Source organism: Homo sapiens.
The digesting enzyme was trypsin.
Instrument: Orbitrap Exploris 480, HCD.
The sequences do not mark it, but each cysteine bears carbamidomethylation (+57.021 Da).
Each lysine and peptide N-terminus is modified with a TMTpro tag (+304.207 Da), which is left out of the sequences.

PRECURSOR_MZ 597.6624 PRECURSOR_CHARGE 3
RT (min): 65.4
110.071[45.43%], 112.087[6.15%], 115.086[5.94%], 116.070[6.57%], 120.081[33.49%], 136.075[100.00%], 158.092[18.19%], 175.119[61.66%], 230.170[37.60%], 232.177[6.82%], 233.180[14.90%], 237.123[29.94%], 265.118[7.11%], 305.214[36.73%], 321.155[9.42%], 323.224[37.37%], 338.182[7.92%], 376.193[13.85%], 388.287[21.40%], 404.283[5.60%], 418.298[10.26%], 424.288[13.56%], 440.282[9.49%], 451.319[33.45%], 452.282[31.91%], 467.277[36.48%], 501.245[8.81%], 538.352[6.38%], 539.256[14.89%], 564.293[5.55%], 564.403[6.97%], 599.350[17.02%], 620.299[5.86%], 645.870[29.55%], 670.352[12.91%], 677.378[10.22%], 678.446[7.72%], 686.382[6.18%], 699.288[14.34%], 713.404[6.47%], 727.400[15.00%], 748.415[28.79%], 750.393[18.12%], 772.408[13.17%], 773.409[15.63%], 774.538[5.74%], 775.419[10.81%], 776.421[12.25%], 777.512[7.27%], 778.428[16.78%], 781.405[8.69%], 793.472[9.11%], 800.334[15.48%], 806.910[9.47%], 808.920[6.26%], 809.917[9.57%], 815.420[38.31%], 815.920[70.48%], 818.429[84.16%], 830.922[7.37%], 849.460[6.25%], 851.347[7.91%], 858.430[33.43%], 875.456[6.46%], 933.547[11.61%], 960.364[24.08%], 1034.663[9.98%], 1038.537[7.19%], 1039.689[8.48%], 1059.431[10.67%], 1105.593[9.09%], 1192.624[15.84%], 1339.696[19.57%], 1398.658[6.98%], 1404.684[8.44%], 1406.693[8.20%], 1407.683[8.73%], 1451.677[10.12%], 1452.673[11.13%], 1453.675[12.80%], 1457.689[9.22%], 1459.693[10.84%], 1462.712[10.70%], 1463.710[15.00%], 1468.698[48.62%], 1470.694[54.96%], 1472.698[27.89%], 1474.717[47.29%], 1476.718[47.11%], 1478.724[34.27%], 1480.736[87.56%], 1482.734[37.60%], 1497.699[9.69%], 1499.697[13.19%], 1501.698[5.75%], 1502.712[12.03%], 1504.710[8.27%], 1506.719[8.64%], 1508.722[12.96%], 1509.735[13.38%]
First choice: FFSGDKYYR
Est. probability: 99%
Mass error: +0.3 ppm
Explained intensity: 27%
Bonds covered: 7 of 8
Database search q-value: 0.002
Peak labels:
  175.119 y(1)
  338.182 y(2)
  501.245 y(3)
  933.547 y(4)
  467.277 y(4)^2+
  1105.593 y(6)
  1192.624 y(7)
  1339.696 y(8)
  670.352 y(8)^2+
  452.282 b(1)
  599.350 b(2)
  686.382 b(3)
  858.430 b(5)
  645.870 b(6)^2+
  727.400 b(7)^2+
  158.092 y(1)-17
  321.155 y(2)-17
  424.288 a(1)
  112.087 imm R-17
  120.081 imm F
  136.075 imm Y
  305.214 whole tag